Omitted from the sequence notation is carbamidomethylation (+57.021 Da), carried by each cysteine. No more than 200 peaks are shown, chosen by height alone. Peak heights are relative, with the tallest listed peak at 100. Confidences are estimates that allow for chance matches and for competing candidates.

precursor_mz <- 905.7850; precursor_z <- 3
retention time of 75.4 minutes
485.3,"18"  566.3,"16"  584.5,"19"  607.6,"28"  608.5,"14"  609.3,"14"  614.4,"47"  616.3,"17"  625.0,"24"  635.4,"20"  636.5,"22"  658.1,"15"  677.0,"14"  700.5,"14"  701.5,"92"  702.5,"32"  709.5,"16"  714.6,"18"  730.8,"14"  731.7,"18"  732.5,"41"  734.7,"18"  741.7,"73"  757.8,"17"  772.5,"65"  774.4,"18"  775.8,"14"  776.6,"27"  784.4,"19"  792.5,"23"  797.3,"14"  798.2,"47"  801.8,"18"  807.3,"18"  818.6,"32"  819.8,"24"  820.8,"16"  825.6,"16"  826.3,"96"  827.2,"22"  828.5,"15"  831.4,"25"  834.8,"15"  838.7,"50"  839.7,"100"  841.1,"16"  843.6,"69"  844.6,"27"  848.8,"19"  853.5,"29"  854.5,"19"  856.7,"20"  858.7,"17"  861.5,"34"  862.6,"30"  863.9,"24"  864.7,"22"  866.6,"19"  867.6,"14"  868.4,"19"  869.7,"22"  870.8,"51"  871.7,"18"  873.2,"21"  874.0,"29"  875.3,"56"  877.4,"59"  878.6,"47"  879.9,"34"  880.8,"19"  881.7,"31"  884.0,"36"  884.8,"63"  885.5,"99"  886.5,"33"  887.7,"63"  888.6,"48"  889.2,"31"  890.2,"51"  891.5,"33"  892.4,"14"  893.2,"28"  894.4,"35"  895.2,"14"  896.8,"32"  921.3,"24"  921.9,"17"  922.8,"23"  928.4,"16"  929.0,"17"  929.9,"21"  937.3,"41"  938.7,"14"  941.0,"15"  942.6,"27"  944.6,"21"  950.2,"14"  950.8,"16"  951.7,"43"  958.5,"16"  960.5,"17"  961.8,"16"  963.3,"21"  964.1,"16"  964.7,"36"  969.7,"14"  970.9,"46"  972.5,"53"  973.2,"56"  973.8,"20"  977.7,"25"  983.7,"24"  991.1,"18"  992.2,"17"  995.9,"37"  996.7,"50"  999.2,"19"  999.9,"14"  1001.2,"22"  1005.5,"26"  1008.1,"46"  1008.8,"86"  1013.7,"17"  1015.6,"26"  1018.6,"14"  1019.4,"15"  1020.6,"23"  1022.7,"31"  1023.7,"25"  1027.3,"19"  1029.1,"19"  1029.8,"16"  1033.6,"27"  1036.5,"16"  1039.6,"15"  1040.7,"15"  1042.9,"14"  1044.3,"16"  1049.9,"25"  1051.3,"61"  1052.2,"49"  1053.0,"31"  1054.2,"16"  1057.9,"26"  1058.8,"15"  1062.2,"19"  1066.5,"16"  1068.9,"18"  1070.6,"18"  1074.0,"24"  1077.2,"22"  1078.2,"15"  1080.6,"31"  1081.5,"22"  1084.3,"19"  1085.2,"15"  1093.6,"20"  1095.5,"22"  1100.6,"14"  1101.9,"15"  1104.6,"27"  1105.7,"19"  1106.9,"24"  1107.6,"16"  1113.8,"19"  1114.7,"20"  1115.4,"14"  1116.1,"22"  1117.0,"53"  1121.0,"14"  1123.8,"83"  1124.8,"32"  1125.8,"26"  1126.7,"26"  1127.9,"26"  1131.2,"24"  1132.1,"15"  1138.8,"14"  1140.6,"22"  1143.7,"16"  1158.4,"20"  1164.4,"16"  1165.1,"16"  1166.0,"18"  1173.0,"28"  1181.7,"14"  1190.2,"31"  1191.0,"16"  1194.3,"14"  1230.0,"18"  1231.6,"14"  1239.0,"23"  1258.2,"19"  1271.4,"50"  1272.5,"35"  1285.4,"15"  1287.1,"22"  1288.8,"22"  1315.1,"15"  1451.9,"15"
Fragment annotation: none
Best hit: unassigned

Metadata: The analysed material came from Mus musculus. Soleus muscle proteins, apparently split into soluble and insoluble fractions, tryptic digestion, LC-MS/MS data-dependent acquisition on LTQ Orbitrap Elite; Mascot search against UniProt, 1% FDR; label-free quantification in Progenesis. The protease here was trypsin. MS/MS on LTQ Orbitrap Elite, fragmentation by CID. Low-resolution MS/MS; allow 0.5 m/z on fragment masses.